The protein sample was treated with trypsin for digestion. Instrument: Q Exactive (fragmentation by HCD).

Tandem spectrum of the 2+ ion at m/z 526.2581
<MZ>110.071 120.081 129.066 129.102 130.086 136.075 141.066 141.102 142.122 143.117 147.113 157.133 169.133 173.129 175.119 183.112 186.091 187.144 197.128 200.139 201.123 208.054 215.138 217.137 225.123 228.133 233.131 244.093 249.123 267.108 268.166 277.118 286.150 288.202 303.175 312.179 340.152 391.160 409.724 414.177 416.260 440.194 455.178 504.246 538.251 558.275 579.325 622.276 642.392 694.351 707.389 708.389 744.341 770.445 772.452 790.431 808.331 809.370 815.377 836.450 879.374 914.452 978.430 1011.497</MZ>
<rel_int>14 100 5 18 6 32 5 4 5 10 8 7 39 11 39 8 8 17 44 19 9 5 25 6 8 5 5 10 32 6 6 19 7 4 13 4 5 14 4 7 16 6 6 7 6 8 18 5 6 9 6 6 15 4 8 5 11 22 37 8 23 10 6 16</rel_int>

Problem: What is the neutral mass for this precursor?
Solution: 1050.502 Da, calculated as (m/z − 1.00728) × 2.

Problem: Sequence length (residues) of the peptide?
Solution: Number of residues: 8.

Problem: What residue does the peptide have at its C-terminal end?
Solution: That is arginine (R).

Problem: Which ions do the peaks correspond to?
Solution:
175.12	y1
303.18	y2
416.26	y3
579.33	y4
694.35	y5
809.37	y6
286.15	y2-17
225.12	b2-18
340.15	b3-18
455.18	b4-18
215.14	a2
136.08	imm Y

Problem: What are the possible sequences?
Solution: ELDDYLQR (0.99)